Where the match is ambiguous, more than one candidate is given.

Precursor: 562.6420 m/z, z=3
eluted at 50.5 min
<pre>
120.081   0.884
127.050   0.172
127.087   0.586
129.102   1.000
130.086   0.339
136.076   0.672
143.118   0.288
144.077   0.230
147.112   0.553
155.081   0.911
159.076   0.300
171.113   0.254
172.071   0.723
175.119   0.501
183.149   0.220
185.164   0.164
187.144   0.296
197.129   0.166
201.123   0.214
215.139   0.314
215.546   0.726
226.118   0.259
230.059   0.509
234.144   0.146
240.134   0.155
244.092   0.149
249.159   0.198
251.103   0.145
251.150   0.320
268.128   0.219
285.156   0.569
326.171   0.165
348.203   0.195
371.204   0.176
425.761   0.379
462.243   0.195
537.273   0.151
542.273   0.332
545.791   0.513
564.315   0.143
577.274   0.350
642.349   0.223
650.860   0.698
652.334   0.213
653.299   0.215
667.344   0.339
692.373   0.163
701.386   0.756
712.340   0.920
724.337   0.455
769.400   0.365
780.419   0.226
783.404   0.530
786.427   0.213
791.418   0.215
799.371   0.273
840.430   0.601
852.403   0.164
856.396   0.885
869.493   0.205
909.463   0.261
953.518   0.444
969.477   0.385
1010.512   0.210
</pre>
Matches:
1. NGLTPLHLAVQGNHSK [secure]
Mods: none
Theoretical neutral mass: 1684.9009 Da
Backbone bonds with an ion: 11 of 15
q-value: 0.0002
Observed mass: 1684.904 Da
Order not shown by the fragments: N1-G2, P5-L6, V10-Q11, G12-N13
Identified fragments:
m/z 129.102: y1-18
m/z 130.086: y1-17
m/z 144.077: a2
m/z 147.112: y1
m/z 172.071: b2
m/z 234.144: y2
m/z 268.128: b3-17
m/z 285.156: b3
m/z 348.203: internal-PLH
m/z 371.204: y3
m/z 537.273: y10-17^2
m/z 542.273: y5
m/z 545.791: y10^2
m/z 564.315: b11-17^2
m/z 642.349: y12-17^2
m/z 650.860: y12^2
m/z 653.299: y6-17
m/z 692.373: y13-18^2
m/z 701.386: y13^2
m/z 769.400: y7
m/z 840.430: y8
m/z 953.518: y9

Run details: Proteolysis was carried out with trypsin. Peptides were fragmented with HCD and the spectra were recorded on Q Exactive HF-X.